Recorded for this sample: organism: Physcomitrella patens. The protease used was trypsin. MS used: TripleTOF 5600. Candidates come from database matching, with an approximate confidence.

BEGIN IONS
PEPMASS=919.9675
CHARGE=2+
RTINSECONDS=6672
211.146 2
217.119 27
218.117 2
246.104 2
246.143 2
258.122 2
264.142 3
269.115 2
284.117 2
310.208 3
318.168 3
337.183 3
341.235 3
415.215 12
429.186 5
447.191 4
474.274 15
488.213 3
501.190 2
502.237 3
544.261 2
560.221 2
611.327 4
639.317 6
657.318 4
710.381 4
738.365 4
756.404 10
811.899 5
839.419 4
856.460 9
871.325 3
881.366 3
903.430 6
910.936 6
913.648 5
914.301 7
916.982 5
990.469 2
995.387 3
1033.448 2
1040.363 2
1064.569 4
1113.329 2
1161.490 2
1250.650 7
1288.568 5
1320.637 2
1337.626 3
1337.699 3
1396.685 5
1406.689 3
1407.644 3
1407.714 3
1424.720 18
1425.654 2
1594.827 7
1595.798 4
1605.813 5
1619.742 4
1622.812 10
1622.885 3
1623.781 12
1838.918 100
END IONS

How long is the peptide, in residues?
19 residues in total.

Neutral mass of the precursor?
It comes to 1837.920 Da, via (m/z − 1.00728) × 2.

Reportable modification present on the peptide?
None to report.

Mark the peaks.
* 217.119 = y2
* 318.168 = y3
* 415.215 = y4
* 1033.448 = y11
* 1288.568 = y14
* 341.235 = b3
* 1064.569 = b11
* 1250.650 = b13
* 1337.699 = b14
* 1424.720 = b15
* 1622.812 = b17
* 811.899 = b17^2
* 1320.637 = b14-NH3
* 1406.689 = b15-H2O
* 1407.714 = b15-NH3
* 1605.813 = b17-NH3
* 1594.827 = a17

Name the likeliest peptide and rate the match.
1) ALRPLPSANGSADSSPTPT 0.99